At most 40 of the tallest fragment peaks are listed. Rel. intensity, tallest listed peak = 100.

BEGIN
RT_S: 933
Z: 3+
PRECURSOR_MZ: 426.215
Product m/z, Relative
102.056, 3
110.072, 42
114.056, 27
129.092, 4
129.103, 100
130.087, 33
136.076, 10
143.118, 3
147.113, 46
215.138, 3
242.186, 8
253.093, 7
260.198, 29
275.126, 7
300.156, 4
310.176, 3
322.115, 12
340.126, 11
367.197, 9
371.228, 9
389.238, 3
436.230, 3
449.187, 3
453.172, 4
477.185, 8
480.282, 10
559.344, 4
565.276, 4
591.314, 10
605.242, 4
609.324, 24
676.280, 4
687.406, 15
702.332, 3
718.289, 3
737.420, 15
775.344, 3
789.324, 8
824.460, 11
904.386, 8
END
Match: (ac)-ASDHHGAAVELK (0.99)
Mods: acetylation on the N-terminus; Elemental formula: C54H85N17O19; Explained intensity: 77%; From protein: Glucose-6-phosphate 1-dehydrogenase (SMACR_04606, A0A8S8ZYY3); Location: 2-13; Taxon: Sordaria macrospora; Neutral mass: 1275.623 Da
Annotation: imm. E = 102.056 | imm. H = 110.072 | b1 = 114.056 | y1-H2O = 129.103 | y1-NH3 = 130.087 | y1 = 147.113 | y2-H2O = 242.186 | internal DH = 253.093 | y2 = 260.198 | internal HH = 275.126 | internal AVE = 300.156 | internal SDH-H2O = 322.115 | internal SDH = 340.126 | y3-H2O = 371.228 | y3 = 389.238 | b4 = 453.172 | internal SDHH = 477.185 | y5 = 559.344 | y7 = 687.406 | b7 = 718.289 | b8 = 789.324 | y8 = 824.460

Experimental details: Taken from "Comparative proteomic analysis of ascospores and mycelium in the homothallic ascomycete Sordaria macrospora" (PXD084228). This one is from Sordaria macrospora. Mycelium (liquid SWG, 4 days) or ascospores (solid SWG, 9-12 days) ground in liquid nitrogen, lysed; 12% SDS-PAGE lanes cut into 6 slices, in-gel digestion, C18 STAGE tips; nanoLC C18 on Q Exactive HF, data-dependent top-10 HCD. Conditions of this sample: genotype: wild type; medium: SWG medium. The proteins had been digested by trypsin. Note that the data were acquired on Q Exactive HF with HCD fragmentation.